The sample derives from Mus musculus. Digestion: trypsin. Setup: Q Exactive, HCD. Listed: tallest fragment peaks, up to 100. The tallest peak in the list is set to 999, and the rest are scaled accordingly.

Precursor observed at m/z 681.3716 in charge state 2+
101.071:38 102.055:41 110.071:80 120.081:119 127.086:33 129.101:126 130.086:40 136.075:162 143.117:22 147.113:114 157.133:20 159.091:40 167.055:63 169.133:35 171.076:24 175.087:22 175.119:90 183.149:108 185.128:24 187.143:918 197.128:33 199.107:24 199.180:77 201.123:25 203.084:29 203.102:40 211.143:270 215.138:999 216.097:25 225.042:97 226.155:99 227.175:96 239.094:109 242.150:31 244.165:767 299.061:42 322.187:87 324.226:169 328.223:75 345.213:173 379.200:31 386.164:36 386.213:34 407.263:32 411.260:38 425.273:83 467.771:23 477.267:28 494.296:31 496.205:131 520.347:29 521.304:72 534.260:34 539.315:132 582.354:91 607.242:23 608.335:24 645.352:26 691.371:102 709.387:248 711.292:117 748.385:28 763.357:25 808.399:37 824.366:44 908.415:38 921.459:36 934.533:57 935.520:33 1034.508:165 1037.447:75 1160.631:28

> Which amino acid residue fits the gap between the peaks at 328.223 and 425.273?
The difference is 97.050, which corresponds to proline (P), residue mass 97.053.

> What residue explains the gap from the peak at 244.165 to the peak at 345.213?
A difference of 101.048 is observed; it matches threonine (T), residue mass 101.048.

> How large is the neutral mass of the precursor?
Applying (m/z − 1.00728) × 2 yields 1360.729 Da.

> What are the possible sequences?
1. TIIPLISQC[Trioxidation]TPK, strong, 90%

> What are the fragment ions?
| m/z | ion |
|---|---|
| 101.07 | Q immonium |
| 129.10 | y1-H2O |
| 130.09 | y1-NH3 |
| 147.11 | y1 |
| 183.15 | IP-CO internal |
| 187.14 | a2 |
| 197.13 | b2-H2O |
| 199.11 | TP internal |
| 199.18 | II-CO internal |
| 201.12 | IS internal |
| 211.14 | IP internal |
| 215.14 | b2 |
| 216.10 | SQ internal |
| 226.16 | y2-H2O |
| 227.18 | II internal |
| 244.17 | y2 |
| 324.23 | IIP internal |
| 328.22 | b3 |
| 345.21 | y3 |
| 407.26 | b4-H2O |
| 411.26 | PLIS internal |
| 425.27 | b4 |
| 496.21 | y4 |
| 520.35 | b5-H2O |
| 539.32 | PLISQ internal |
| 607.24 | y5-NH3 |
| 711.29 | y6 |
| 824.37 | y7 |
| 1034.51 | y9 |

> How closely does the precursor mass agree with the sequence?
Calculated m/z 681.3709 implies an error of +1.1 ppm.